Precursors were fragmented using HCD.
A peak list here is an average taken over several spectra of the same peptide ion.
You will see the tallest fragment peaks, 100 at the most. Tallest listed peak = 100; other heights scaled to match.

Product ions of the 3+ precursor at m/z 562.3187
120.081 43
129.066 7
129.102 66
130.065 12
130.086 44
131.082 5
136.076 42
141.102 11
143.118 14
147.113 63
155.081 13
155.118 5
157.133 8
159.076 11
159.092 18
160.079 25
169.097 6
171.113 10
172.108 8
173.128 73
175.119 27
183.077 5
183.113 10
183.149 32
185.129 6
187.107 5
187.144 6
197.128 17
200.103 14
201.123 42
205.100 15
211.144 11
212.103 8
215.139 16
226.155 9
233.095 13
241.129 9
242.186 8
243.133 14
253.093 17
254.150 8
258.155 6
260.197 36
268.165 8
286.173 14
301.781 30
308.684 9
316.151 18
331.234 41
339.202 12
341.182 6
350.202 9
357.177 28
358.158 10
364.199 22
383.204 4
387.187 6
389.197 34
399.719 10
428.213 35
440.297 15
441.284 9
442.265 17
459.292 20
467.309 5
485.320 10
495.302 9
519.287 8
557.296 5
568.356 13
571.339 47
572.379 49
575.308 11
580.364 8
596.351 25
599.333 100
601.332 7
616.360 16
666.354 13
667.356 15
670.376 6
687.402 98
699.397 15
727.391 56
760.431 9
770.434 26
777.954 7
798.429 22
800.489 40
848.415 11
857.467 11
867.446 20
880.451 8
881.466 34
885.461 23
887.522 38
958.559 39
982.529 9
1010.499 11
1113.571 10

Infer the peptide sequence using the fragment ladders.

From precursor m/z 562.3187 and charge 3+, the neutral mass comes to 1683.934 Da.

y fragments, read from the C-terminus, starting with one water and one proton (19.018):
y1 147.113: +128.095 = K
y2 260.197: +113.084 = L/I
y3 331.234: +71.037 = A
y4 459.292: +128.058 = Q
y5 572.379: +113.087 = L/I
y6 687.402: +115.023 = D
y7 800.489: +113.087 = L/I
y8 887.522: +87.033 = S
y9 958.559: +71.037 = A
Subtract the last y ion from the whole peptide (MH+): 726.38 = an unassigned stretch

b ladder, read from the N-terminal end, beginning with a proton (1.007):
b2 233.095: +232.088 = a gap that may be M + T (this step gives no order)
b3 389.197: +156.102 = R
b5 599.333: +210.136 = a gap that may be L/I + P (this step gives no order)
b6 727.391: +128.058 = Q
b7 798.429: +71.038 = A
b8 885.461: +87.032 = S
b10 1113.571: +228.110 = a gap that may be D + L/I, or E + V, or M + P (this step gives no order)

Sequence with mass gaps: [gap 232.088]R[gap 210.136]QASLDLQALK. L = Leu or Ile.

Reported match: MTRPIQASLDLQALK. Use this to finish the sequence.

- MT: calculated 232.088, observed 232.088
- PI: calculated 210.137, observed 210.136
Peptide mass: 1683.934 Da (calculated).

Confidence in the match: very high, 99%
Annotated peaks: 129.102 (y_1-H2O), 130.086 (y_1-NH3), 131.082 (internal-AS-CO), 147.113 (y_1), 157.133 (internal-AL-CO), 159.076 (internal-AS), 172.108 (internal-QA-CO), 173.128 (internal-SL-CO), 183.113 (internal-SL-H2O), 183.149 (internal-PI-CO), 185.129 (internal-AL), 200.103 (internal-QA), 201.123 (internal-SL), 205.100 (a_2), 211.144 (internal-PI), 233.095 (b_2), 242.186 (y_2-H2O), 258.155 (internal-TR), 260.197 (y_2), 316.151 (internal-SLD), 331.234 (y_3), 339.202 (internal-PIQ), 357.177 (internal-DLQ), 364.199 (b_6++), 387.187 (internal-ASLD), 389.197 (b_3), 399.719 (b_7++), 428.213 (internal-DLQA), 441.284 (y_4-H2O), 442.265 (y_4-NH3), 459.292 (y_4), 495.302 (internal-RPIQ), 571.339 (a_5), 572.379 (y_5), 599.333 (b_5), 670.376 (y_6-NH3), 687.402 (y_6), 699.397 (a_6), 727.391 (b_6), 770.434 (a_7), 798.429 (b_7), 800.489 (y_7), 857.467 (a_8), 867.446 (b_8-H2O), 885.461 (b_8), 887.522 (y_8), 958.559 (y_9), 1113.571 (b_10)